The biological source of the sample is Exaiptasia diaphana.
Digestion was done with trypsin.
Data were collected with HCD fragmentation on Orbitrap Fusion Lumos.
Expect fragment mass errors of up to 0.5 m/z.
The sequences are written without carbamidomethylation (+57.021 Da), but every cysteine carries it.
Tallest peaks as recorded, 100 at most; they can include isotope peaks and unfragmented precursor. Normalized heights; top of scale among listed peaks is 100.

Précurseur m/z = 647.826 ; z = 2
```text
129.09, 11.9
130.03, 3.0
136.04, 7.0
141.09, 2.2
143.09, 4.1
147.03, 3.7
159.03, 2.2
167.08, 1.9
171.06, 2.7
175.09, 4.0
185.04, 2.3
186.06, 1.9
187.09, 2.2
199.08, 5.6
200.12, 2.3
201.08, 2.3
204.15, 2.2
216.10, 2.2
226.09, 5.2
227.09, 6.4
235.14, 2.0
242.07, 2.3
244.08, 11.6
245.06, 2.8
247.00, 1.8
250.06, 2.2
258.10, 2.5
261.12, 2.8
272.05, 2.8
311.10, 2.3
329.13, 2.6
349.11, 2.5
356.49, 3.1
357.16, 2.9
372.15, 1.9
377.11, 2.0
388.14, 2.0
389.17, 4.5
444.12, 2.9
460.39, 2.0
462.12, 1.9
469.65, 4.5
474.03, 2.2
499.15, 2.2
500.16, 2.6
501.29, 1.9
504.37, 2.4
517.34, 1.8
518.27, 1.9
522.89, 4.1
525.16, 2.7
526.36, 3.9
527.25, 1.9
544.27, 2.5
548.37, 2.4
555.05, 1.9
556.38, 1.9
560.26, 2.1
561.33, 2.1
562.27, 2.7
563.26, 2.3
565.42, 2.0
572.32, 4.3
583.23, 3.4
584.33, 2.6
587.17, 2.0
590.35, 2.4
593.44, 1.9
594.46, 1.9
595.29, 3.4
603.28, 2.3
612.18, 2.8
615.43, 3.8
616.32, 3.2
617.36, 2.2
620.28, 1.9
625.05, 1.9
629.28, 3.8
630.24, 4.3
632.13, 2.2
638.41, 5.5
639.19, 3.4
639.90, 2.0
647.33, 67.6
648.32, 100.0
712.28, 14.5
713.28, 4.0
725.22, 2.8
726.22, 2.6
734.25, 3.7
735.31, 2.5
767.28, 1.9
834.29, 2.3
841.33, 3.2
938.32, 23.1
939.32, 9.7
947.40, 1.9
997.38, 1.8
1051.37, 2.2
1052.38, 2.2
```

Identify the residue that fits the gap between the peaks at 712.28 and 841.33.
The interval measures 129.05 and matches glutamate (E), residue mass 129.04.

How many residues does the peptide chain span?
Residues: 12.

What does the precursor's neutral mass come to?
Subtract 1.00728 from the m/z and multiply the result by 2: 1293.637 Da.

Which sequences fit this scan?
ENLPEPASQGPR (0.99)

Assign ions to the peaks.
[(175.09, "y1"), (272.05, "y2"), (544.27, "y5"), (615.43, "y6"), (712.28, "y7"), (841.33, "y8"), (938.32, "y9"), (1051.37, "y10"), (244.08, "b2"), (357.16, "b3"), (583.23, "b5"), (517.34, "y10-H2O++"), (226.09, "b2-H2O"), (227.09, "b2-NH3"), (216.10, "a2"), (713.28, "y7 M+1"), (939.32, "y9 M+1")]

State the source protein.
UBL3-like ubiquitin domain-containing protein (A0A913XJ19), residues 99 to 110.

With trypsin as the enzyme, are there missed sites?
Zero.